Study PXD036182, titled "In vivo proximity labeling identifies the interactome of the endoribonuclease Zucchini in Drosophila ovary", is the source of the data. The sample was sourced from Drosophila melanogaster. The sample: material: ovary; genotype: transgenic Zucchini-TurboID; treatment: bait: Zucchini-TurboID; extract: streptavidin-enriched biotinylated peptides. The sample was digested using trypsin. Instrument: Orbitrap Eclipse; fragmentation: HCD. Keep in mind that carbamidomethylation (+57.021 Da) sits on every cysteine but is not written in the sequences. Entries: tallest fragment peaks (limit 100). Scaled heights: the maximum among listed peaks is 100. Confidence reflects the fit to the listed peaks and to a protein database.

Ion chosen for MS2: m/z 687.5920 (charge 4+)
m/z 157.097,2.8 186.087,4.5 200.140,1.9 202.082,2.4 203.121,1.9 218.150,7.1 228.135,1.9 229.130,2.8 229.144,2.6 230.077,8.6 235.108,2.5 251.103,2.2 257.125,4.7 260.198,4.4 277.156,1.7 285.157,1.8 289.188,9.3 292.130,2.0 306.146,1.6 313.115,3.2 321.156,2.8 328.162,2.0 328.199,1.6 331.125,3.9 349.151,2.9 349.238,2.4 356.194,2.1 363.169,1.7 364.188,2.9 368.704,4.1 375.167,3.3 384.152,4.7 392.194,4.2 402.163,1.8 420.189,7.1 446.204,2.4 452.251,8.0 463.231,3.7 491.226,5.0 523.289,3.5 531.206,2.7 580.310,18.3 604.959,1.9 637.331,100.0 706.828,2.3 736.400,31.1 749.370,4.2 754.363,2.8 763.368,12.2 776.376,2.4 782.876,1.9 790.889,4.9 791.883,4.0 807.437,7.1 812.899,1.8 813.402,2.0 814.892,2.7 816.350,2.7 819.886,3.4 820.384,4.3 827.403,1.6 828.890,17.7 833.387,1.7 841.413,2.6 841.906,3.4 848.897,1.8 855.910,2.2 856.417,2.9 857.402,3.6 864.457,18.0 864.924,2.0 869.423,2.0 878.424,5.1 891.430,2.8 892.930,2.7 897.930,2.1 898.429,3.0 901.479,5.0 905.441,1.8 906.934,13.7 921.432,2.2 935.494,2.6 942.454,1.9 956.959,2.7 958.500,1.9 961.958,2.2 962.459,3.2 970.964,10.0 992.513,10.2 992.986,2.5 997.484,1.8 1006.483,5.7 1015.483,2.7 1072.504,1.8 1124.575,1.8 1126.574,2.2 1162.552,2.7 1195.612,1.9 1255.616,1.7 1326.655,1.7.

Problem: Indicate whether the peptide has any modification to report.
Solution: Negative.

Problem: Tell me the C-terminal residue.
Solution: The residue is lysine (K).

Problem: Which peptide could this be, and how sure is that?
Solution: NDTAEERKAFSYLMVGAGAVGGAYAAK
Match confidence: firm, 99%

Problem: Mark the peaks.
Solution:
mz,ion
157.097,int VG
186.087,int GAG
200.140,y2-H2O
202.082,a2
218.150,y2
228.135,int VGA
230.077,b2
235.108,int FS
251.103,int SY
257.125,int GAGA
277.156,int YL
285.157,int VGAG
289.188,y3
292.130,int GAY
306.146,int AFS
313.115,b3-H2O
331.125,b3
349.151,int GGAY
363.169,int GAYA
364.188,int SYL
368.704,y8++
384.152,b4-H2O
402.163,b4
452.251,y4
523.289,y5
531.206,b5
580.310,y6
604.959,b16+++
637.331,y7
706.828,b12++
736.400,y8
754.363,b13-H2O++
763.368,b13++
807.437,y9
816.350,b7
819.886,b14-H2O++
820.384,b14-H2O++ 13C
828.890,b14++
864.457,y10
869.423,b15-H2O++
878.424,b15++
897.930,b16-H2O++
898.429,b16-NH3++
906.934,b16++
935.494,y11
942.454,b17++
961.958,b18-H2O++
962.459,b18-NH3++
970.964,b18++
992.513,y12
1006.483,b19++
1015.483,b9
1162.552,b10

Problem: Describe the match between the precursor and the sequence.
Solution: The calculated value is m/z 687.5919, and the resulting error is +0.2 ppm.

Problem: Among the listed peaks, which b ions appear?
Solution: b2, b3, b4, b5, b7, b9, b10, b12, b13, b14, b15, b16, b17, b18 and b19.